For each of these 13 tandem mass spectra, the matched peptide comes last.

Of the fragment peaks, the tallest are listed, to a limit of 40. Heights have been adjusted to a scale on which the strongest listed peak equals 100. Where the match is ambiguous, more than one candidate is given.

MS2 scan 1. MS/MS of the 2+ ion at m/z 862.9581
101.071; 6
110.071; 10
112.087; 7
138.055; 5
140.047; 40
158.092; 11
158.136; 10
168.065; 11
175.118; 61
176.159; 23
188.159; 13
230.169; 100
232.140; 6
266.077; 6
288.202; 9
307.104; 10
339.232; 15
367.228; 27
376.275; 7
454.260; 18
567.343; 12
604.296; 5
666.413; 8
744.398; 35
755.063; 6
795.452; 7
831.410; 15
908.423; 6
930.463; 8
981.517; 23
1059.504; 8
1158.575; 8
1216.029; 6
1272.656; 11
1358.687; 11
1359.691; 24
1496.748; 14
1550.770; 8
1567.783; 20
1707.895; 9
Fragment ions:
y1 +R 175.118
y7 744.398
y9 +AD 930.463
y10 +E 1059.504
y11 +V 1158.575
y13 +SL 1358.687
b1 +(tmt)-H 367.228
b2 +S 454.260
b3 +L 567.343
b4 +V 666.413
b5 +E 795.452
b7 +AD 981.517
y1-17 158.092
a1 339.232
immonium Q 101.071
immonium H 110.071
immonium R-17 112.087
tag ion 230.169
Leading candidate: (tmt)-HSLVEADIAAQADR [0.99]
Modified residues: a TMT 6/10/11-plex tag on the N-terminus
Monoisotopic mass: 1723.9056 Da
Error: -2.3 ppm
Bond coverage: 7 of 13
Source protein: Spectrin beta chain (NEMVEDRAFT_v1g165235, A7S1C0)

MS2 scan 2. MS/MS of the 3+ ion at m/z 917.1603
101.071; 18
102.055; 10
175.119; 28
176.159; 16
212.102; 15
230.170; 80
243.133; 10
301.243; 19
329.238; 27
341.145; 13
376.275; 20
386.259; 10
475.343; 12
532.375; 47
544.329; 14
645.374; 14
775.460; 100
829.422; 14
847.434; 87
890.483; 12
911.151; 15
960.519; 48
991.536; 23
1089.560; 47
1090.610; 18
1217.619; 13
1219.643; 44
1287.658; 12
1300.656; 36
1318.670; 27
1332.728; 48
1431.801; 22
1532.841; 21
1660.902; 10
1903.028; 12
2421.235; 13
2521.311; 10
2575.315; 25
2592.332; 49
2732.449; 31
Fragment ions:
y1 +R 175.119
y2 +K(tmt) 532.375
y4 +NE 775.460
y5 +D 890.483
y6 +T 991.536
y7 +V 1090.610
y8 +E 1219.643
y9 +I 1332.728
y10 +V 1431.801
y11 +T 1532.841
y12 +Q 1660.902
y14 +IE 1903.028
y20 2421.235
b1 +(tmt)-V 329.238
b2 +G 386.259
b4 +GT 544.329
b5 +T 645.374
b7 +SD 847.434
b8 +I 960.519
b9 +E 1089.560
b10 +Q 1217.619
b11 +T 1318.670
b7-18 829.422
b11-18 1300.656
a1 301.243
p-18^3 911.151
internal-IE 243.133
immonium Q 101.071
immonium E 102.055
tag ion 230.170
Leading candidate: (tmt)-VGGTTSDIEQTVIEVTDNEK(tmt)R [0.99]
Modified residues: a TMT 6/10/11-plex tag on the N-terminus and a TMT 6/10/11-plex tag on K20
Monoisotopic mass: 2748.4547 Da
Error: +1.6 ppm
Bond coverage: 17 of 20

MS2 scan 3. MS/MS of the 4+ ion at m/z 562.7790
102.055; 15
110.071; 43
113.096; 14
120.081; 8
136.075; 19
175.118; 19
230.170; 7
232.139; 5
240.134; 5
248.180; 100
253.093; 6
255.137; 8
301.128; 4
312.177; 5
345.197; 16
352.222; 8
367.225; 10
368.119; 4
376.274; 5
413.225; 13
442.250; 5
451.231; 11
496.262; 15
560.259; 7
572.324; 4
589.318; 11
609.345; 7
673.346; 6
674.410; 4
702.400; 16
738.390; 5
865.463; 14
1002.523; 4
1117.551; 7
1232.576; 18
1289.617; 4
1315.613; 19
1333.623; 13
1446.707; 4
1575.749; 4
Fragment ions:
y1 +R 175.118
y2 +H 312.177
y3 +T 413.225
y4 +M(ox) 560.259
y5 +L 673.346
b1 +(tmt)-D 345.197
b2 +P 442.250
b3 +F 589.318
b4 +L 702.400
b5 +Y 865.463
b6 +H 1002.523
b7 +D 1117.551
b8 +D 1232.576
b9 +T 1333.623
b10 +L 1446.707
b11 +E 1575.749
y4-64 496.262
y5-64 609.345
y6-64 738.390
b9-18 1315.613
a4 674.410
internal-HD 253.093
internal-YH 301.128
internal-HDD 368.119
immonium E 102.055
immonium H 110.071
immonium F 120.081
immonium Y 136.075
tag ion 230.170
Leading candidate: (tmt)-DPFLYHDDTLELM(ox)THR [0.99]
Modified residues: a TMT 6/10/11-plex tag on the N-terminus and oxidation on M13
Monoisotopic mass: 2247.0833 Da
Error: +1.6 ppm
Bond coverage: 15 of 15
Source protein: Inositol hexakisphosphate and diphosphoinositol-pentakisphosphate kinase (NEMVEDRAFT_v1g20017, A7SIX9)

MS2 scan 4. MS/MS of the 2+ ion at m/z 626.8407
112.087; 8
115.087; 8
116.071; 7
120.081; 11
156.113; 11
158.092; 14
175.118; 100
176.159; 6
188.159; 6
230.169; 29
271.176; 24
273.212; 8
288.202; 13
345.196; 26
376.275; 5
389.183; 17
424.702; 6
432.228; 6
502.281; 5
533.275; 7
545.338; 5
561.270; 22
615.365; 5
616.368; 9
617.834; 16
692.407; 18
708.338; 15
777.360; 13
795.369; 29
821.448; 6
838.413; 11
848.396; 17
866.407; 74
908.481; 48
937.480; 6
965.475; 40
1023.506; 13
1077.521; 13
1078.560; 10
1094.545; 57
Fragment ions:
y1 +R 175.118
y2 +L 288.202
y5 +SAV 545.338
y6 +F 692.407
y7 +E 821.448
y8 +S 908.481
b1 +(tmt)-D 345.196
b2 +S 432.228
b3 +E 561.270
b4 +F 708.338
b5 +S 795.369
b6 +A 866.407
b7 +V 965.475
b8 +L 1078.560
y1-17 158.092
y2-17 271.176
b5-18 777.360
b6-18 848.396
a3 533.275
a6 838.413
a7 937.480
p-18^2 617.834
immonium R-17 112.087
immonium F 120.081
tag ion 230.169
Leading candidate: (tmt)-DSEFSAVLR [0.99]
Modified residues: a TMT 6/10/11-plex tag on the N-terminus
Monoisotopic mass: 1251.6662 Da
Error: +0.5 ppm
Bond coverage: 8 of 8
Source protein: EGF-like domain-containing protein (NEMVEDRAFT_v1g208146, A7S7W0)

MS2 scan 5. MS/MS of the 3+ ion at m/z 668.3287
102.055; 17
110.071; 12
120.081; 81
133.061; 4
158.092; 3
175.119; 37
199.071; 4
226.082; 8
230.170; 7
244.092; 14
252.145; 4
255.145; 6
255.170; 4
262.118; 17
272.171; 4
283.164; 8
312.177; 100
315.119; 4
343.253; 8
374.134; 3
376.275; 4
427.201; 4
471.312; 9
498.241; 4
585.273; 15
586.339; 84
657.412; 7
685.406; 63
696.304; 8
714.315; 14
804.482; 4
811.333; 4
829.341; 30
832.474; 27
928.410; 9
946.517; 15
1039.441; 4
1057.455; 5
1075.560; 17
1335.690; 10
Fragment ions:
y1 +R 175.119
y2 +H 312.177
y3 +D 427.201
y4 +A 498.241
y5 +S 585.273
y6 +E 714.315
y7 +D 829.341
y8 +V 928.410
y9 +E 1057.455
b1 +(tmt)-L 343.253
b2 +Q 471.312
b3 +D 586.339
b4 +V 685.406
b5 +F 832.474
b6 +N 946.517
b7 +E 1075.560
y1-17 158.092
y6-18 696.304
y7-18 811.333
y9-18 1039.441
a4 657.412
a5 804.482
internal-QD 244.092
internal-FN 262.118
immonium E 102.055
immonium H 110.071
immonium F 120.081
tag ion 230.170
Leading candidate: (tmt)-LQDVFNEVDESADHR [0.99]
Modified residues: a TMT 6/10/11-plex tag on the N-terminus
Monoisotopic mass: 2001.9595 Da
Error: +2.4 ppm
Bond coverage: 14 of 14
Source protein: EF-hand domain-containing protein (NEMVEDRAFT_v1g145577, A7T4H4)

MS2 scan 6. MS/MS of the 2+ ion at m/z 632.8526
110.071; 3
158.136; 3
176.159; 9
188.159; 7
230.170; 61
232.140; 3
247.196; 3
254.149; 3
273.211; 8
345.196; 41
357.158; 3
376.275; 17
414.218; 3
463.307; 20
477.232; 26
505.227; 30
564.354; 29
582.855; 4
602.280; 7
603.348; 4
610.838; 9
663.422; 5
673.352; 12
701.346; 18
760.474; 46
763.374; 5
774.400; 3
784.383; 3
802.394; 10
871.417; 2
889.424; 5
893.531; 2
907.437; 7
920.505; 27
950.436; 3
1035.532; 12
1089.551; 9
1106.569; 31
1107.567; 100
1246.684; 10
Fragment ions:
y1 +K(tmt) 376.275
y2 +S 463.307
y3 +T 564.354
y4 +V 663.422
y5 +P 760.474
y6 +C(cam) 920.505
b1 +(tmt)-D 345.196
b2 +C(cam) 505.227
b3 +P 602.280
b4 +V 701.346
b5 +T 802.394
b6 +S 889.424
b5-18 784.383
b6-18 871.417
a2 477.232
a4 673.352
a5 774.400
internal-C(cam)PV 357.158
tag ion 230.170
Leading candidate: (tmt)-DC(cam)PVTSK(tmt) [0.99]
Modified residues: a TMT 6/10/11-plex tag on the N-terminus, carbamidomethylation on C2 and a TMT 6/10/11-plex tag on K7
Monoisotopic mass: 1263.6899 Da
Error: +0.6 ppm
Bond coverage: 6 of 6
Source protein: MRH domain-containing protein (NEMVEDRAFT_v1g238581, A7RIP3)

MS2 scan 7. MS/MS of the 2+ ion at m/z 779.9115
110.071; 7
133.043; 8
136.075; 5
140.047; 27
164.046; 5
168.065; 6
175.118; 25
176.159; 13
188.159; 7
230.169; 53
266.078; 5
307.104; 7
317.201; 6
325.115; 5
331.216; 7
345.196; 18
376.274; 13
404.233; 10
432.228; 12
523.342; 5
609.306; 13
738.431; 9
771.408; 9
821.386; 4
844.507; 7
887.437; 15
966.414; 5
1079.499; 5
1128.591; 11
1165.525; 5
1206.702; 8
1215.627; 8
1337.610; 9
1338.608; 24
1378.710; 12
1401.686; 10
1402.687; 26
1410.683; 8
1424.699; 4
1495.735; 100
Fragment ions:
y1 +K(tmt) 376.274
y2 +F 523.342
y5 +GGT 738.431
b1 +(tmt)-D 345.196
b2 +S 432.228
b5 +PYE 821.386
b9-18 1165.525
a1 317.201
a2 404.233
immonium Y 136.075
tag ion 230.169
Leading candidate: (tmt)-DSPYEGGTFK(tmt) [0.99]
Modified residues: a TMT 6/10/11-plex tag on the N-terminus and a TMT 6/10/11-plex tag on K10
Monoisotopic mass: 1557.8081 Da
Error: +0.2 ppm
Bond coverage: 5 of 9
Source protein: UBC core domain-containing protein (NEMVEDRAFT_v1g137658, A7S6Q0)

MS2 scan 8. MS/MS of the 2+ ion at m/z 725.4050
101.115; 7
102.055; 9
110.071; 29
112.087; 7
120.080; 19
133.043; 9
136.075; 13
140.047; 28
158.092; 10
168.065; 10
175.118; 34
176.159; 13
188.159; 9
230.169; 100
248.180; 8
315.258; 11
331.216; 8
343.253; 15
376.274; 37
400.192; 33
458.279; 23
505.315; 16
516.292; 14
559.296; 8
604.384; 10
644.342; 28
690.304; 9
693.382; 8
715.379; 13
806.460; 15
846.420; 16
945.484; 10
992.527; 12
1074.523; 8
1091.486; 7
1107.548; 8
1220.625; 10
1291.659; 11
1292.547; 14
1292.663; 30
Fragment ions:
y1 +K(tmt) 376.274
y2 +E 505.315
y3 +V 604.384
y5 +AM 806.460
y7 +AD 992.527
y8 +D 1107.548
b1 +(tmt)-L 343.253
b2 +D 458.279
b4 +AD 644.342
b5 +A 715.379
b6 +M 846.420
b7 +V 945.484
b8 +E 1074.523
a1 315.258
immonium E 102.055
tag ion 230.169
Leading candidate: (tmt)-LDADAMVEK(tmt) [0.99]
Modified residues: a TMT 6/10/11-plex tag on the N-terminus and a TMT 6/10/11-plex tag on K9
Monoisotopic mass: 1448.7951 Da
Error: +0.3 ppm
Bond coverage: 7 of 8
Source protein: P/Homo B domain-containing protein (NEMVEDRAFT_v1g112522, A7SBU1)

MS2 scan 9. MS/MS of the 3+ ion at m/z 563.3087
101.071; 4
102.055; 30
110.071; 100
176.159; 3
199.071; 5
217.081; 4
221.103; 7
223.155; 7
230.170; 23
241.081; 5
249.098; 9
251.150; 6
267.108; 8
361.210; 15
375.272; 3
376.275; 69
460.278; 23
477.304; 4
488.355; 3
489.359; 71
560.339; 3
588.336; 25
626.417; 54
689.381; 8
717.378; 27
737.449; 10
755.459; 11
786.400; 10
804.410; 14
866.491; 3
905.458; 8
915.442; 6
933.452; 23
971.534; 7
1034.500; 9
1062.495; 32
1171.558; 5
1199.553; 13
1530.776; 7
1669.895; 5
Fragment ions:
y1 +K(tmt) 376.275
y2 +L 489.359
y3 +H 626.417
y4 +E 755.459
y6 +SE 971.534
b1 +(tmt)-M 361.210
b2 +V 460.278
b3 +Q 588.336
b4 +E 717.378
b5 +S 804.410
b6 +E 933.452
b7 +E 1062.495
b8 +H 1199.553
y4-18 737.449
y5-18 866.491
b5-18 786.400
b6-18 915.442
a3 560.339
a4 689.381
a6 905.458
a7 1034.500
a8 1171.558
internal-ES-18 199.071
internal-ES 217.081
internal-HL-28 223.155
internal-EH-18 249.098
internal-HL 251.150
internal-EH 267.108
immonium Q 101.071
immonium E 102.055
immonium H 110.071
tag ion 230.170
Leading candidate: (tmt)-MVQESEEHLK(tmt) [0.99]
Modified residues: a TMT 6/10/11-plex tag on the N-terminus and a TMT 6/10/11-plex tag on K10
Monoisotopic mass: 1686.9017 Da
Error: +1.5 ppm
Bond coverage: 9 of 9
Source protein: nucleoside-diphosphate kinase (NEMVEDRAFT_v1g115087, A7SE67)

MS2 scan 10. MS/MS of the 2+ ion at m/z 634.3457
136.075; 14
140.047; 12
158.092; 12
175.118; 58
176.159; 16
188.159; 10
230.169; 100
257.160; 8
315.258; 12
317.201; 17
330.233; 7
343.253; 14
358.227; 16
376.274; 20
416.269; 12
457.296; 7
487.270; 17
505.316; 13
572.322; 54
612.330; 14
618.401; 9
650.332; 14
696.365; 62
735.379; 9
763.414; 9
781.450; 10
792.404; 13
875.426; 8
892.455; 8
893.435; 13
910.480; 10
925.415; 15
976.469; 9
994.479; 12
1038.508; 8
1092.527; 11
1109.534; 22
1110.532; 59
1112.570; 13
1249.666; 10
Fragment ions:
y1 +R 175.118
y6 696.365
b1 +(tmt)-L 343.253
b2 +N 457.296
b3 +D 572.322
b4 +Y 735.379
b5 +G 792.404
y1-17 158.092
y2-17 257.160
a1 315.258
immonium Y 136.075
tag ion 230.169
Leading candidate: (tmt)-LNDYGTTVR [0.99]
Modified residues: a TMT 6/10/11-plex tag on the N-terminus
Monoisotopic mass: 1266.6771 Da
Error: -0.2 ppm
Bond coverage: 6 of 8
Source protein: Cytochrome c oxidase subunit 5A, mitochondrial (NEMVEDRAFT_v1g175253, A7SX99)

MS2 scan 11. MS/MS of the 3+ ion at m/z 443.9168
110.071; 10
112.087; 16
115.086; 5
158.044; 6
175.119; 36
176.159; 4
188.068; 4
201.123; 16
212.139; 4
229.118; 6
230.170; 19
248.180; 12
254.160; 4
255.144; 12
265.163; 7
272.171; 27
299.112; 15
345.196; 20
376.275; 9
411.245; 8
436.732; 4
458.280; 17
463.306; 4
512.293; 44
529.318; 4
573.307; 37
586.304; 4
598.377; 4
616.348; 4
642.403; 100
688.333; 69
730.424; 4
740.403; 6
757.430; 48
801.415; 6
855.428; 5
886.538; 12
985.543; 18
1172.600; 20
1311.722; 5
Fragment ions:
y1 +R 175.119
y2 +P 272.171
y4 +TR 529.318
y4^2 265.163
y5 +L 642.403
y6 +D 757.430
y7^2 +D 436.732
y8 +L 985.543
b1 +(tmt)-D 345.196
b2 +L 458.280
b3 +D 573.307
b4 +D 688.333
b5 +L 801.415
y2-18 254.160
y2-17 255.144
y3-17 411.245
y4-17 512.293
y6-17 740.403
y7-17 855.428
internal-LD-28 201.123
internal-LD 229.118
immonium R-17 112.087
tag ion 230.170
Leading candidate: (tmt)-DLDDLTRPR [0.99]
Modified residues: a TMT 6/10/11-plex tag on the N-terminus
Monoisotopic mass: 1328.7251 Da
Error: +2.6 ppm
Bond coverage: 7 of 8
Source protein: Suppressor of fused homolog (NEMVEDRAFT_v1g246114, A7SLZ8)

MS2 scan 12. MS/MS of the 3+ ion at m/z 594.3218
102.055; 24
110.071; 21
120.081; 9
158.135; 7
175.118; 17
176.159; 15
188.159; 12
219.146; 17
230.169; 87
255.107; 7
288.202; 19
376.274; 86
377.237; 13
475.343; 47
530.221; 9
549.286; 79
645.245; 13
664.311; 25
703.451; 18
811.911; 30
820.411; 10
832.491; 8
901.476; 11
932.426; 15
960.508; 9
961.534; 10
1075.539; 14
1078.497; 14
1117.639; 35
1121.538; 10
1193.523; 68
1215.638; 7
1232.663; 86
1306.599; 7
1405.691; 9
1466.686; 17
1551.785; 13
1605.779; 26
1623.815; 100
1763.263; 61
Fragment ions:
y1 +K(tmt) 376.274
y2 +V 475.343
y4 +DL 703.451
y5 +E 832.491
y6 +E 961.534
y7 +R 1117.639
y8 +D 1232.663
b1 +(tmt)-F 377.237
b3 +GD 549.286
b4 +D 664.311
b5 +R 820.411
b7 +EE 1078.497
b8 +D 1193.523
b9 +L 1306.599
y8-17 1215.638
b6-17 932.426
internal-DREE 530.221
immonium E 102.055
immonium F 120.081
tag ion 230.169
Leading candidate: (tmt)-FGDDREEDLVK(tmt) [0.99]
Modified residues: a TMT 6/10/11-plex tag on the N-terminus and a TMT 6/10/11-plex tag on K11
Monoisotopic mass: 1779.9409 Da
Error: +1.5 ppm
Bond coverage: 9 of 10
Source protein: Uncharacterized protein (NEMVEDRAFT_v1g92616, A7RT64)

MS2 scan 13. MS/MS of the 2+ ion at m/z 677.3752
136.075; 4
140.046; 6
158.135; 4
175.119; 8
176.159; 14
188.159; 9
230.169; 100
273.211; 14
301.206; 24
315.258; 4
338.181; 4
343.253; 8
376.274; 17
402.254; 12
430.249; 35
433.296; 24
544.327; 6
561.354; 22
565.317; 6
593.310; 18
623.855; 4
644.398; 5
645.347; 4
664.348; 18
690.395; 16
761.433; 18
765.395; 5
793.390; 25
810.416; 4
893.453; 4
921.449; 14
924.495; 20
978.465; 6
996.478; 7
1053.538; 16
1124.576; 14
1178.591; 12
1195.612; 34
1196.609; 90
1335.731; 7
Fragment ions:
y1 +K(tmt) 376.274
y2 +G 433.296
y3 +Q 561.354
y4 +E 690.395
y5 +A 761.433
y6 +Y 924.495
y7 +E 1053.538
b1 +(tmt)-A 301.206
b2 +E 430.249
b3 +Y 593.310
b4 +A 664.348
b5 +E 793.390
b6 +Q 921.449
b7 +G 978.465
y3-17 544.327
a1 273.211
a2 402.254
a3 565.317
a5 765.395
a6 893.453
immonium Y 136.075
tag ion 230.169
Leading candidate: (tmt)-AEYAEQGK(tmt) [0.99]
Modified residues: a TMT 6/10/11-plex tag on the N-terminus and a TMT 6/10/11-plex tag on K8
Monoisotopic mass: 1352.7342 Da
Error: +1.2 ppm
Bond coverage: 7 of 7
Source protein: Actin-related protein 6 (NEMVEDRAFT_v1g138209, A7SYR0)

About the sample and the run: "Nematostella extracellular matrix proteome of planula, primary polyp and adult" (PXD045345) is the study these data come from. The biological material was derived from Nematostella vectensis. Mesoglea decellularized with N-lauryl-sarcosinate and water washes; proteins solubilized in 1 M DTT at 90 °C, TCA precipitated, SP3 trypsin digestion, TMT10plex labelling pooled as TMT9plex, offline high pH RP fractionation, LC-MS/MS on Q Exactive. enzyme=trypsin. MS used: Q Exactive.